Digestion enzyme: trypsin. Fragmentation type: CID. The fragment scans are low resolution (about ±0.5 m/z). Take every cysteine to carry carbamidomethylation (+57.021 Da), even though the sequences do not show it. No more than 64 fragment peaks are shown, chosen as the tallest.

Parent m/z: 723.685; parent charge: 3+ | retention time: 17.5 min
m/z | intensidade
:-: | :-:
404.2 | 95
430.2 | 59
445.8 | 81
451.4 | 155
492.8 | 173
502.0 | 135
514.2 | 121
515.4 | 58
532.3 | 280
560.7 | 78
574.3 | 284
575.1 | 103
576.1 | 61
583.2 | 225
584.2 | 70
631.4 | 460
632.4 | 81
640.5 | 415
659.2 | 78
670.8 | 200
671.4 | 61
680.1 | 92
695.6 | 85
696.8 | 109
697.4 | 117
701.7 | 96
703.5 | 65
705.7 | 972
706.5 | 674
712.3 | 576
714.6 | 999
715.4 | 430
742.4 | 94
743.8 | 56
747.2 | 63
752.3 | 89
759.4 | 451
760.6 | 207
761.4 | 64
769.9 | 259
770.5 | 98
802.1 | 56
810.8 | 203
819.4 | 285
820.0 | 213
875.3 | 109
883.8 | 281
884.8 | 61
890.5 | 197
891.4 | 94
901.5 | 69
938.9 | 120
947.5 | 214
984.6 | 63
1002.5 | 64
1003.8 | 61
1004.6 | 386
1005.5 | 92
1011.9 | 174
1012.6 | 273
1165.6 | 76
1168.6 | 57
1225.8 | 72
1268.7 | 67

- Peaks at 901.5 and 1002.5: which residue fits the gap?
  The distance between the peaks is 101.0, which fits the residue mass of threonine (T), 101.0.

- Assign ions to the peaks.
  404.2 y3 +QEK, 532.3 y4 +Q, 631.4 y5 +V, 890.5 y7 +MQ, 445.8 y7++, 1004.6 y8 +N, 1268.7 y10 +TY, 670.8 y11++ +A, 901.5 b8, 451.4 b8++, 1002.5 b9 +T, 502.0 b9++, 1165.6 b10 +Y, 583.2 b10++, 640.5 b11++ +N, 769.9 b13++ +MQ, 819.4 b14++ +V, 883.8 b15++ +Q, 947.5 b16++ +Q, 984.6 b9-H2O, 492.8 b9-H2O++, 574.3 b10-H2O++, 705.7 y12++ or b12++, 742.4 b6-NH3 or y6-NH3, 759.4 b6 or y6, 1011.9 b17++ or y17-H2O++, 632.4 y5 isotope, 891.4 y7 isotope, 1005.5 y8 isotope

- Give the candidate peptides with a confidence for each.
  KYQHTTAATYNMQVQQEK, high

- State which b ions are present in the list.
  b8, b9, b10, b11, b13, b14, b15 and b16.

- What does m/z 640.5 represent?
  The peak at m/z 640.5 belongs to b11++, i.e. the first 11 residues (KYQHTTAATYN), charge 2+.